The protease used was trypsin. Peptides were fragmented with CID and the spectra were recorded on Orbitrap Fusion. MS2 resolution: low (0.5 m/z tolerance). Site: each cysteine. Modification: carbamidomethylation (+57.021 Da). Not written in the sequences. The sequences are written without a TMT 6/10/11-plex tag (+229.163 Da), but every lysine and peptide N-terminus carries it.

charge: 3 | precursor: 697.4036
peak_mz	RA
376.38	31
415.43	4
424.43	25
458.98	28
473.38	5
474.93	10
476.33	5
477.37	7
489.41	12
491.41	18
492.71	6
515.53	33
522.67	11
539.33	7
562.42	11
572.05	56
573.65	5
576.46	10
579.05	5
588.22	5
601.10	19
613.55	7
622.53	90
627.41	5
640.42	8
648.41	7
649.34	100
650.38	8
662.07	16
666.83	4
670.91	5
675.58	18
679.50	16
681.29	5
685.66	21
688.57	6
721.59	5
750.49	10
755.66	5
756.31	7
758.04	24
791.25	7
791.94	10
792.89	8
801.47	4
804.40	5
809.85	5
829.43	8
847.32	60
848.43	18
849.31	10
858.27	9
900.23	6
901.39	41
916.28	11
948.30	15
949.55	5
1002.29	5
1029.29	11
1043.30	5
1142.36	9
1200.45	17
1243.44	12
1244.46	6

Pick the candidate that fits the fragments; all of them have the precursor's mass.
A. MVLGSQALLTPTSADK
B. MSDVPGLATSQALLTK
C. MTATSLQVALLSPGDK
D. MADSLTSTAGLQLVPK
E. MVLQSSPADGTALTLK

A

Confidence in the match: 0.99
Assignments: 649.34 = y4+, 622.53 = b10++, 847.32 = y6+, 572.05 = b9++, 515.53 = b8++, 376.38 = y1+, 424.43 = y6++, 848.43 = y6+ iso1, 491.41 = y2+, 948.30 = y7+, 1243.44 = b10+, 1029.29 = b8+, 916.28 = b7+, 474.93 = y7++, 750.49 = y5+ or y13-H2O++, 858.27 = b15++, 1142.36 = b9+, 650.38 = y4+ iso1, 829.43 = y6-H2O+, 1244.46 = b10+ iso1, 670.91 = b11++